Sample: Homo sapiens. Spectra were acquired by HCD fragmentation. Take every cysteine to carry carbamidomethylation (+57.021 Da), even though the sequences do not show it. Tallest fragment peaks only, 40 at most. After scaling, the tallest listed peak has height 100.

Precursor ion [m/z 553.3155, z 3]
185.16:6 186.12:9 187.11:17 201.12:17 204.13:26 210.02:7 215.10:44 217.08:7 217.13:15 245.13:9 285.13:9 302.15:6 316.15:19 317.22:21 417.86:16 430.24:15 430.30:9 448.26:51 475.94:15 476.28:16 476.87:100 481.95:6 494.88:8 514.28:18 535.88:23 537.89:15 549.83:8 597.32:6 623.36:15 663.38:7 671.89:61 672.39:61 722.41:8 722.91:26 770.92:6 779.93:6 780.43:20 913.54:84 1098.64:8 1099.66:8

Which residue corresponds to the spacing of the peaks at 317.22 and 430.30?
Measured gap 113.08 versus residue mass 113.08: a match to leucine or isoleucine (L/I).

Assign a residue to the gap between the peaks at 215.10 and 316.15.
Observed difference: 101.05. Matching residue: threonine (T). Residue mass: 101.05.

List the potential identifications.
VDTPFGKPSDALILGK 99%

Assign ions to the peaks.
204.13: y2 | 317.22: y3 | 430.30: y4 | 913.54: y9 | 1098.64: y11 | 549.83: y11++ | 623.36: y12++ | 671.89: y13++ | 722.41: y14++ | 481.95: y14+++ | 779.93: y15++ | 215.10: b2 | 316.15: b3 | 186.12: y2-H2O | 448.26: y9-H2O++ | 663.38: y13-NH3++ | 770.92: y15-H2O++ | 187.11: a2 | 217.08: int DT | 217.13: int PF-CO | 245.13: int PF | 302.15: int PFG | 430.24: int PFGK | 597.32: int PSDALI | 672.39: y13++ M+1